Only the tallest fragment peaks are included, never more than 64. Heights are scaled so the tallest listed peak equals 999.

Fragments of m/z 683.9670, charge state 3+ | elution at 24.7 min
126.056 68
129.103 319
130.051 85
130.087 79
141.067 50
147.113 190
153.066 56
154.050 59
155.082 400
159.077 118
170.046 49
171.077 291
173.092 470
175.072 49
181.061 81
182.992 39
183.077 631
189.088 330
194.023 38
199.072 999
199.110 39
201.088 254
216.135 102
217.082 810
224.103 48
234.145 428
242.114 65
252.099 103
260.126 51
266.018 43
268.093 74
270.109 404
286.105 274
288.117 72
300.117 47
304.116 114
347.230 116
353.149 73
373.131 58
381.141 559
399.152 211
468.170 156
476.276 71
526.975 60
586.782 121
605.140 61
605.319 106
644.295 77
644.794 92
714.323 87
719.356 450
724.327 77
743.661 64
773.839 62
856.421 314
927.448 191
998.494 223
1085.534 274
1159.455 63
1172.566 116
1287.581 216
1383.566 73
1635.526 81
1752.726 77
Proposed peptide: EASESTGTN(deam)SSAAHNEELSK
Probability correct: 0.99
Mods: deamidation on N9; Calculated monoisotopic mass: 2048.8771 Da; Precursor mass error: +1.0 ppm; Matched intensity: 76%; Observed mass: 2048.879 Da; Order taken from the database: E1-A2, E4-S5, T6-T8
What each peak is:
126.056 68 ?
129.103 319 y1-H2O
130.051 85 ?
130.087 79 y1-NH3
141.067 50 internal-AS-H2O
147.113 190 y1
153.066 56 ?
154.050 59 ?
155.082 400 ?
159.077 118 internal-AS
170.046 49 ?
171.077 291 internal-ST-H2O
173.092 470 a2
175.072 49 internal-SS
181.061 81 ?
182.992 39 ?
183.077 631 b2-H2O
189.088 330 internal-ST
194.023 38 ?
199.072 999 internal-SE-H2O
199.110 39 ?
201.088 254 b2
216.135 102 y2-H2O
217.082 810 internal-SE
224.103 48 ?
234.145 428 y2
242.114 65 ?
252.099 103 ?
260.126 51 a3
266.018 43 ?
268.093 74 ?
270.109 404 b3-H2O
286.105 274 internal-SES-H2O
288.117 72 b3
300.117 47 ?
304.116 114 internal-SES
347.230 116 y3
353.149 73 ?
373.131 58 ?
381.141 559 ?
399.152 211 b4-H2O
468.170 156 ?
476.276 71 y4
526.975 60 ?
586.782 121 y11++
605.140 61 ?
605.319 106 y5
644.295 77 y12++
644.794 92 y12++ M+1
714.323 87 y14-H2O++
719.356 450 y6
724.327 77 ?
743.661 64 ?
773.839 62 y15++
856.421 314 y7
927.448 191 y8
998.494 223 y9
1085.534 274 y10
1159.455 63 ?
1172.566 116 y11
1287.581 216 y12
1383.566 73 ?
1635.526 81 ?
1752.726 77 ?

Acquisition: The biological source of the sample is Homo sapiens. The digest was prepared with trypsin. Fragmentation: HCD.